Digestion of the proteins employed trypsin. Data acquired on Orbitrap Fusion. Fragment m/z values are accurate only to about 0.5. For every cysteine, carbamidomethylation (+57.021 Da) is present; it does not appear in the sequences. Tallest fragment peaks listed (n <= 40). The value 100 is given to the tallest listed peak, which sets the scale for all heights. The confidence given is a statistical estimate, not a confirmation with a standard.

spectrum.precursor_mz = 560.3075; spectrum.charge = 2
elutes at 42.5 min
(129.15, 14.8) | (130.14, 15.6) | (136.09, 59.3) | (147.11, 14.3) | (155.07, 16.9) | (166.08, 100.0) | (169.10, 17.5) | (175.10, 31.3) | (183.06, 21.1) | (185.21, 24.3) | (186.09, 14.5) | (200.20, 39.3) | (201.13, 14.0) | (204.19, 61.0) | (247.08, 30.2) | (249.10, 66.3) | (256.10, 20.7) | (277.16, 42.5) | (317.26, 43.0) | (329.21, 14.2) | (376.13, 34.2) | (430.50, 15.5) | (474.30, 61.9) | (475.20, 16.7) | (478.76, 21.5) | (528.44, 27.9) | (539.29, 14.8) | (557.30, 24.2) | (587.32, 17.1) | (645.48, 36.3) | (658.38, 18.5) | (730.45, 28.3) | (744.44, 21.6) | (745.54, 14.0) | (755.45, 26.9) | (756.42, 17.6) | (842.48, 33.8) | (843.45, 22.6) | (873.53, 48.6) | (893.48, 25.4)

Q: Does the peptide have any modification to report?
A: Modified: yes (oxidation on M2).

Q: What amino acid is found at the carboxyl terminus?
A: Lysine [K].

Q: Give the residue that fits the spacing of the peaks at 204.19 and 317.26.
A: The gap amounts to 113.07; the matching residue is leucine or isoleucine (L/I) at residue mass 113.08.

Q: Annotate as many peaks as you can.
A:
* 147.11 = y1 +K
* 204.19 = y2 +G
* 317.26 = y3 +I
* 645.48 = y6 +SQL
* 744.44 = y7 +V
* 873.53 = y8 +E
* 247.08 = b2 +VM[+15.9949]
* 376.13 = b3 +E
* 475.20 = b4 +V
* 129.15 = y1-H2O
* 130.14 = y1-NH3

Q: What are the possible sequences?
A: VM[+15.9949]EVSQLIGK (0.99)